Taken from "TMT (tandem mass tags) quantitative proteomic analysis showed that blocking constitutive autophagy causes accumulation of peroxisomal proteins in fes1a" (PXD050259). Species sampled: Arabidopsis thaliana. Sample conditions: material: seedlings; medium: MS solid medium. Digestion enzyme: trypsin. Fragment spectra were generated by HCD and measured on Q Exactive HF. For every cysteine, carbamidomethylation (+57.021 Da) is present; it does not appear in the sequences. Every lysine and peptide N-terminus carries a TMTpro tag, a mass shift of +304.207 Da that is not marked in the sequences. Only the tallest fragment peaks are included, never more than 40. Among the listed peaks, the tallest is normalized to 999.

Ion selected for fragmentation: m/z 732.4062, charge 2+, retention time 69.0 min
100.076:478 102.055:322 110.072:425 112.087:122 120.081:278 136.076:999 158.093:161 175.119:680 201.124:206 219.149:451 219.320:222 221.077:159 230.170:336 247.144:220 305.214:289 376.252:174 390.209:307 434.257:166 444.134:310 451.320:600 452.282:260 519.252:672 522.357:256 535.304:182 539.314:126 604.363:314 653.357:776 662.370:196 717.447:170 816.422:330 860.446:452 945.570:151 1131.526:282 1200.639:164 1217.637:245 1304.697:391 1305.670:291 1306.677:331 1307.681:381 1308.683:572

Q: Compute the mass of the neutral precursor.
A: (m/z − 1.00728) × 2 = 1462.798 Da.

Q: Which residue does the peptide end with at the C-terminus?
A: Arginine, written R.

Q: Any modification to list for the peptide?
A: No, nothing to report.

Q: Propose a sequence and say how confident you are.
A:
- AIDLIDEAGSR (0.99)

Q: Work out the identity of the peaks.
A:
mz,ion
175.119,y1
390.209,y4
519.252,y5
860.446,y8
376.252,b1
604.363,b3
717.447,b4
158.093,y1-NH3
102.055,imm. E
112.087,imm. R-NH3
305.214,tag ion

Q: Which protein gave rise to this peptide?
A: Chaperone protein ClpD, chloroplastic (CLPD, P42762), residues 504 to 514; number of other genes with the same peptide: 7.

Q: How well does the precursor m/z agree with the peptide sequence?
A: Theory gives m/z 732.4049; the error is then +1.8 ppm.